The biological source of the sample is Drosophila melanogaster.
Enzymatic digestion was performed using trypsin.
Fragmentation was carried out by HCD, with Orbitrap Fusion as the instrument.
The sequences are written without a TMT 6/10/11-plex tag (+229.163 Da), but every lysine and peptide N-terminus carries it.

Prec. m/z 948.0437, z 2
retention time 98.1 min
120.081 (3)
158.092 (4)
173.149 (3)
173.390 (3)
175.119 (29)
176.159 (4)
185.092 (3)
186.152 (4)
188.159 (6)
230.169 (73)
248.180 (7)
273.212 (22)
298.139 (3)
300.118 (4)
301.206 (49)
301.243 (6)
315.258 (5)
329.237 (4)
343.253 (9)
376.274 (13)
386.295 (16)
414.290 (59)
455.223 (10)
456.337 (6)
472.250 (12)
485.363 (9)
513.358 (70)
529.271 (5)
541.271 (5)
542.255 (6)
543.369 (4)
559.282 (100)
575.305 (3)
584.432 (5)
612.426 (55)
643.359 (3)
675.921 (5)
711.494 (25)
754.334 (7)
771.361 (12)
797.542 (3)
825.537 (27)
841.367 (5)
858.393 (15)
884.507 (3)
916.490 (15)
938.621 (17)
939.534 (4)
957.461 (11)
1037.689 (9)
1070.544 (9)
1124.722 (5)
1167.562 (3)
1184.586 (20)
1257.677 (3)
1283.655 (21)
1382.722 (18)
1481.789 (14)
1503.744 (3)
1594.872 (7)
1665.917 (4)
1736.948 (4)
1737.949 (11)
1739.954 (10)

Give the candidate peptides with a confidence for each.
AIVVVNLVSPDSPAER
How sure: secure, 99%

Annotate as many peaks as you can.
158.092 = y1-NH3 | 175.119 = y1 | 185.092 = SP internal | 230.169 = intact tag | 273.212 = a1 | 298.139 = PAE internal | 300.118 = SPD internal | 301.206 = b1 | 386.295 = a2 | 414.290 = b2 | 455.223 = y4-NH3 | 472.250 = y4 | 485.363 = a3 | 513.358 = b3 | 541.271 = y5-H2O | 542.255 = y5-NH3 | 559.282 = y5 | 584.432 = a4 | 612.426 = b4 | 711.494 = b5 | 754.334 = y7-NH3 | 771.361 = y7 | 797.542 = a6 | 825.537 = b6 | 841.367 = y8-NH3 | 858.393 = y8 | 938.621 = b7 | 939.534 = parent-NH3^2 | 957.461 = y9 | 1037.689 = b8 | 1070.544 = y10 | 1124.722 = b9 | 1167.562 = y11-NH3 | 1184.586 = y11 | 1283.655 = y12 | 1382.722 = y13 | 1481.789 = y14 | 1594.872 = y15